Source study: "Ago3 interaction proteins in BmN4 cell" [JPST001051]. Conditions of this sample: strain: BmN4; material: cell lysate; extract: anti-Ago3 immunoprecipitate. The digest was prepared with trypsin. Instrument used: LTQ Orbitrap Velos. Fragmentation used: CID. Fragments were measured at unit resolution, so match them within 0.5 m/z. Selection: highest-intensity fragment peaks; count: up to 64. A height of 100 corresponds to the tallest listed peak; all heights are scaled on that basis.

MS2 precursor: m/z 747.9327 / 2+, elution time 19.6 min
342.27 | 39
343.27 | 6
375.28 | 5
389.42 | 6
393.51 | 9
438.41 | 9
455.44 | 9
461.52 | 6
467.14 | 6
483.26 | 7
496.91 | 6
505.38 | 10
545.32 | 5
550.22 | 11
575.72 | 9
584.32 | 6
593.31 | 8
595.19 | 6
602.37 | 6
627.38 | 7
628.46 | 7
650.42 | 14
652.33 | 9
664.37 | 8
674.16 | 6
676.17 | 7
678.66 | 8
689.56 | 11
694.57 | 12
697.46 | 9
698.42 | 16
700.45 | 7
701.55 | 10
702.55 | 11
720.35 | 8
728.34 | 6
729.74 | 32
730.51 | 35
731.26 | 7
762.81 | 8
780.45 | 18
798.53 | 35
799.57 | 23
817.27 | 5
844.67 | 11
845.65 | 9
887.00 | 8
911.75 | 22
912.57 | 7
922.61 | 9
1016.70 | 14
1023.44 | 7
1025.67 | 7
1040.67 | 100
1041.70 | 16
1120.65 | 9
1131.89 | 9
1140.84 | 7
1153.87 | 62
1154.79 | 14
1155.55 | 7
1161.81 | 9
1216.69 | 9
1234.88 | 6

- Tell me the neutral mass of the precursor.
  With 1.00728 as the proton mass, (m/z − 1.00728) × 2 = 1493.851 Da.

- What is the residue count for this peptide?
  13 amino acid residues.

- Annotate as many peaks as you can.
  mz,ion
1040.67,y9
1153.87,y10
342.27,b3
798.53,y7
799.57,y7 iso1
911.75,y8
1041.70,y9 iso1
1154.79,y10 iso1
701.55,y6
455.44,b4
438.41,b4-NH3
697.46,b6
1120.65,b10
1216.69,b11-NH3
912.57,y8 iso1
584.32,b5
375.28,y3

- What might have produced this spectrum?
  #1 NNLIELPNLVLDK [99%]

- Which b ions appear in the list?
  b3, b4, b5, b6 and b10.

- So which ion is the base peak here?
  Peak m/z 1040.67 -> y9: the last 9 residues (ELPNLVLDK), charge 1+.

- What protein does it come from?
  Uncharacterized protein (A0A8R1WJ66), residues 189 to 201.